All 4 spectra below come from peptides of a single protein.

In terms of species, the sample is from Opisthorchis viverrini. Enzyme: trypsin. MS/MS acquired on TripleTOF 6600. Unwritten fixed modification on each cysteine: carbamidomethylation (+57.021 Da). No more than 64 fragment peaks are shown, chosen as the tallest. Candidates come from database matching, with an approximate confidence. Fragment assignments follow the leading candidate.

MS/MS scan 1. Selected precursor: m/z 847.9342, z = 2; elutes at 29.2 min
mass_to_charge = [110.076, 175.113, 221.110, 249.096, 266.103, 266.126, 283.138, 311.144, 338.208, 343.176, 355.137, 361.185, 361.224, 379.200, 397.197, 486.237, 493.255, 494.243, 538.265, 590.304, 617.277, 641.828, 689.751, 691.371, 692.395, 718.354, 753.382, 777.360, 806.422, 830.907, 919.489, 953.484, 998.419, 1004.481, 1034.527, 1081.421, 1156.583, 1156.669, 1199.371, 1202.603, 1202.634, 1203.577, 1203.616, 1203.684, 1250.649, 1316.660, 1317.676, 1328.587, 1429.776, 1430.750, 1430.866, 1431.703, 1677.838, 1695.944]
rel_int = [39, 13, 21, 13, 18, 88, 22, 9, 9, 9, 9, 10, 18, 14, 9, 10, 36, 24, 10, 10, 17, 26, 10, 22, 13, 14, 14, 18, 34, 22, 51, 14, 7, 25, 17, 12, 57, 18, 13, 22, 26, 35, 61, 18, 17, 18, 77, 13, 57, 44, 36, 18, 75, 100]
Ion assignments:
175.11  y(1)+
691.37  y(5)+
806.42  y(6)+
919.49  y(7)+
1034.53  y(8)+
1202.60  y(10)+
1316.66  y(11)+
1429.78  y(12)+
266.13  b(2)+
379.20  b(3)+
493.26  b(4)+
590.30  b(5)+
1004.48  b(9)+
249.10  b(2)-NH3+
361.19  b(3)-H2O+
494.24  b(9)-NH3++
110.08  a(1)+
283.14  internal-NPA
Sequences that fit: {"HQLNPADIDQFLQR": 0.99}

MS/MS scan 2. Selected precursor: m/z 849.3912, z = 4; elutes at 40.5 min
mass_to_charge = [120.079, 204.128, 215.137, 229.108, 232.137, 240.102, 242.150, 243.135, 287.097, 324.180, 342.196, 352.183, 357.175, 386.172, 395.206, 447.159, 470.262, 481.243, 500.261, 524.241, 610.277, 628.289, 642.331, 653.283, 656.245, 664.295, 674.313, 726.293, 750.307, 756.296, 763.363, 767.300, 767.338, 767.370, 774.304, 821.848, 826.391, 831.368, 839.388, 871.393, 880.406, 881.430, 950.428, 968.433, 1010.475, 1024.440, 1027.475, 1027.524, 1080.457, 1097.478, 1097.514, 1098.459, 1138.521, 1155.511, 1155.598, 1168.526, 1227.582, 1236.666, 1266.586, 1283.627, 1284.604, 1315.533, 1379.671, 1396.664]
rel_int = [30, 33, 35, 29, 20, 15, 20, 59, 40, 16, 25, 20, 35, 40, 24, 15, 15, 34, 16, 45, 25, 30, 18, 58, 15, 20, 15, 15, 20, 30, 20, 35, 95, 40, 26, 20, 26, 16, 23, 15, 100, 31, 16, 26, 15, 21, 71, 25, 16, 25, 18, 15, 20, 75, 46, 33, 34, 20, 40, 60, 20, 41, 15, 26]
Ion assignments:
232.14  y(2)+
395.21  y(3)+
524.24  y(4)+
653.28  y(5)+
767.34  y(6)+
880.41  y(7)+
1027.48  y(8)+
1155.51  y(9)+
1283.63  y(10)+
1396.66  y(11)+
243.14  b(2)+
342.20  b(3)+
628.29  b(7)+
839.39  b(9)+
968.43  b(10)+
1097.48  b(11)+
1168.53  b(12)+
1315.53  b(13)+
750.31  y(6)-NH3+
1010.48  y(8)-NH3+
1138.52  y(9)-NH3+
1266.59  y(10)-NH3+
1379.67  y(11)-NH3+
324.18  b(3)-H2O+
610.28  b(7)-H2O+
950.43  b(10)-H2O+
1080.46  b(11)-NH3+
215.14  a(2)+
242.15  internal-QL
287.10  internal-GGGD
357.18  internal-VEQ
447.16  internal-AM[Oxidation]NN
470.26  internal-VEQL
120.08  F immonium
Sequences that fit: {"ELVGGGDPNEEAM[Oxidation]NNVVEQLQQFLNEEYGR": 0.99}

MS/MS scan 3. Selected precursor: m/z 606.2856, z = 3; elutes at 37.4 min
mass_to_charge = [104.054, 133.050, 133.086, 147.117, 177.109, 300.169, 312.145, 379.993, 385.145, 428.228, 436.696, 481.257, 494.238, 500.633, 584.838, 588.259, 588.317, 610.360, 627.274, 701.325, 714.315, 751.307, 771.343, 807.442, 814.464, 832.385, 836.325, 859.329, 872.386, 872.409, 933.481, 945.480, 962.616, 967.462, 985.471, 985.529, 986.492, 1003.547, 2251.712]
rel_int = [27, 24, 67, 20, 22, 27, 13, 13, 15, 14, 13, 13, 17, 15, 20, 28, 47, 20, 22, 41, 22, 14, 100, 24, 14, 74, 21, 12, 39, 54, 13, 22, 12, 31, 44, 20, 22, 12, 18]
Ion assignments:
147.12  y(1)+
627.27  y(4)+
714.32  y(5)+
771.34  y(6)+
872.39  y(7)+
436.70  y(7)++
985.47  y(8)+
300.17  b(2)+
428.23  b(3)+
588.26  b(4)+
701.33  b(5)+
832.39  b(6)+
945.48  b(7)+
967.46  y(8)-H2O+
104.05  M immonium
Sequences that fit: {"LWQCIMLTGSYWMK": 0.99}

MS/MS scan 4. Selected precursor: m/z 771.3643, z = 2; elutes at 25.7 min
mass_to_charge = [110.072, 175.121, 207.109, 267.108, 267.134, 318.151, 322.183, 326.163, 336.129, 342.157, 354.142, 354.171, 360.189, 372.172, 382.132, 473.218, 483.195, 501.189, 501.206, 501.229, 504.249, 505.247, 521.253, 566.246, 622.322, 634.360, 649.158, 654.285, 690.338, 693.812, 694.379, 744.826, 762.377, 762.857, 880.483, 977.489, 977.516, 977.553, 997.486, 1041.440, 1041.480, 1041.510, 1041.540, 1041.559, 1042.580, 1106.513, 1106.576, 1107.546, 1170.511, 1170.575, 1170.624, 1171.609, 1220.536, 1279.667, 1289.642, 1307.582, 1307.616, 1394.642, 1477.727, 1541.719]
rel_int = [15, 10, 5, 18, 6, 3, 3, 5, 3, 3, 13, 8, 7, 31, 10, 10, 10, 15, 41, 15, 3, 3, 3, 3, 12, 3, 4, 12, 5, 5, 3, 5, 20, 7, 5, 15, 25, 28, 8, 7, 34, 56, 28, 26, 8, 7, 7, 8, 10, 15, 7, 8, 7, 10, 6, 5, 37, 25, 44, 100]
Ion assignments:
175.12  y(1)+
322.18  y(2)+
1041.51  y(8)+
521.25  y(8)++
1170.58  y(9)+
1307.62  y(10)+
1394.64  y(11)+
372.17  b(3)+
501.21  b(4)+
1220.54  b(10)+
977.52  y(8)-CH4SO+
1289.64  y(10)-H2O+
483.20  b(4)-H2O+
207.11  a(2)+
473.22  a(4)+
762.38  precursor-H2O++
762.86  precursor-NH3++
1541.72  precursor+
336.13  internal-SHE-H2O
354.14  internal-SHE
110.07  H immonium
Sequences that fit: {"FSHEPFM[Oxidation]SLQFR": 0.99}

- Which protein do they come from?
  EF hand (X801_02607, A0A1S8X4V2).

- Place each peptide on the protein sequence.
  HQLNPADIDQFLQR (41-54), ELVGGGDPNEEAMNNVVEQLQQFLNEEYGR (125-154), LWQCIMLTGSYWMK (155-168), FSHEPFMSLQFR (169-180).

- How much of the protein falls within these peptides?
  They cover 36% of the protein, 70 of its 195 residues.